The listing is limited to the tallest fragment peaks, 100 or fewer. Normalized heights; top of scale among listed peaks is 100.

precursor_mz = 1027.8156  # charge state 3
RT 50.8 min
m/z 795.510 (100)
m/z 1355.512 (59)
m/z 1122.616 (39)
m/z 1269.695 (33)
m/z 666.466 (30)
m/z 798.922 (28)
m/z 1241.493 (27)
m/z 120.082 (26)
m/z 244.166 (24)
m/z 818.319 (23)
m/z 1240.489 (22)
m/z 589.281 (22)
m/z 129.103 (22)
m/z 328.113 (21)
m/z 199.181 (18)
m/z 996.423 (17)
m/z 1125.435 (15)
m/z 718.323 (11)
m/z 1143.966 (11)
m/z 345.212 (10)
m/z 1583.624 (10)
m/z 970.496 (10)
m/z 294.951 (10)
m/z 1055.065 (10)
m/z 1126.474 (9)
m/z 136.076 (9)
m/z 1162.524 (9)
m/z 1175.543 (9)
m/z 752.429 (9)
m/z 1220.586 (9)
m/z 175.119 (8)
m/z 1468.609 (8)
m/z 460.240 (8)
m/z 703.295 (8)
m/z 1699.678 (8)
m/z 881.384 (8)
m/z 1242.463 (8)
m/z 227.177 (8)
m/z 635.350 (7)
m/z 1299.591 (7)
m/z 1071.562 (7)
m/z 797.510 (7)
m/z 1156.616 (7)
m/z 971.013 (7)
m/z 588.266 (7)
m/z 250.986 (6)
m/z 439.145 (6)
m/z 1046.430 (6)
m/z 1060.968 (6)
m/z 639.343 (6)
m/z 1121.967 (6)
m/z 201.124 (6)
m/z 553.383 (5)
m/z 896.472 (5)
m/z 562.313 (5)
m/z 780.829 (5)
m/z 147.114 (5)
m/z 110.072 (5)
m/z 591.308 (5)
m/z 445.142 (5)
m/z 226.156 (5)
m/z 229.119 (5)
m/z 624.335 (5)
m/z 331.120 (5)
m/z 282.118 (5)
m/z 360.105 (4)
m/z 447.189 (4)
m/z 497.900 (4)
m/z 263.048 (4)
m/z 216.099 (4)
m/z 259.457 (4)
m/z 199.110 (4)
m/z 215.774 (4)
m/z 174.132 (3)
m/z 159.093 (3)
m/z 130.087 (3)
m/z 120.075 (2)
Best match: RKRILEPDDFLDDLDDEDYEEDTPK (99%)
PTMs: none
Formula: C132H201N33O52
Calculated mass: 3080.4098 Da
Error: +4.9 ppm
Precursor neutral mass: 3080.425 Da
Order not shown by the fragments: R1-D9, F10-D12, D16-E17
Annotated peaks:
* 120.082 = immonium F
* 129.103 = y1-H2O
* 130.087 = y1-NH3
* 136.076 = immonium Y
* 147.114 = y1
* 226.156 = y2-H2O
* 244.166 = y2
* 328.113 = int. PDD
* 345.212 = y3
* 360.105 = int. DDE
* 460.240 = y4
* 562.313 = b9²⁺
* 588.266 = int. PDDFL
* 589.281 = y5
* 703.295 = int. PDDFLD
* 718.323 = y6
* 881.384 = y7
* 996.423 = y8
* 1240.489 = y10
* 1241.493 = y10 iso1
* 1355.512 = y11
* 1468.609 = y12
* 1583.624 = y13

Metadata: Sample: Homo sapiens. These are HCD spectra.